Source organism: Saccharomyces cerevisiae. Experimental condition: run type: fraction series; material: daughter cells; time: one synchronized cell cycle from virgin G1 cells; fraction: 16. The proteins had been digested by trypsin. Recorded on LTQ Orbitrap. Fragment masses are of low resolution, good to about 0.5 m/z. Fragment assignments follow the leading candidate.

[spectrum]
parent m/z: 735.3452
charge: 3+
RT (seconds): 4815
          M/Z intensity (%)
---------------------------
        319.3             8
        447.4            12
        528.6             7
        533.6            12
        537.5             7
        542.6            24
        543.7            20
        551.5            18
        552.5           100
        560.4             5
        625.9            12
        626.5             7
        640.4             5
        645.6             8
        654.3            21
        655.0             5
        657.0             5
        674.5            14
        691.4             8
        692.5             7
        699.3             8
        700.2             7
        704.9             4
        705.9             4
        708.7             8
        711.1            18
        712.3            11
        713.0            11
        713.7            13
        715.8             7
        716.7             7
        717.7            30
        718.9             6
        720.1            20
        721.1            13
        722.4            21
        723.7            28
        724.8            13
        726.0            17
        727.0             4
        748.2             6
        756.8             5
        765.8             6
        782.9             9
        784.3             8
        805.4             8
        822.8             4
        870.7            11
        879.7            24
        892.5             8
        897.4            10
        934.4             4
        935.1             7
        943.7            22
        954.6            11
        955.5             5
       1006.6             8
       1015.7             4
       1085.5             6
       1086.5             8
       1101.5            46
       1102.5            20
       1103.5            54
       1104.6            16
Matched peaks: 552.5 y10++ | 1103.5 y10 | 1101.5 b11 | 879.7 b17++ | 943.7 b18++ | 654.3 y12++ | 1102.5 b11 isotope | 551.5 b11++ | 711.1 y13++ | 1104.6 y10 isotope | 674.5 y6 | 447.4 y4 | 625.9 y11++ | 954.6 b10 | 870.7 b17-H2O++ | 897.4 b9 | 782.9 y15++ | 319.3 y3 | 784.3 b8 | 892.5 y8 | 805.4 y7 | 1085.5 y10-H2O | 765.8 b15++ | 560.4 y5 | 657.0 b13++ | 955.5 b10 isotope | 640.4 b6 | 822.8 b16++ | 1015.7 b20++
Ranking:
1. DSHNSVGSIGFPNSMNIQGSR (confidence 0.99)
Modified residues: none; Precursor mass error: +2.8 ppm; Share of listed intensity explained: 56%; Source protein: Negative regulator of sporulation MDS3 (MDS3, P53094); Residues: 1180-1200; Observed mass: 2203.014 Da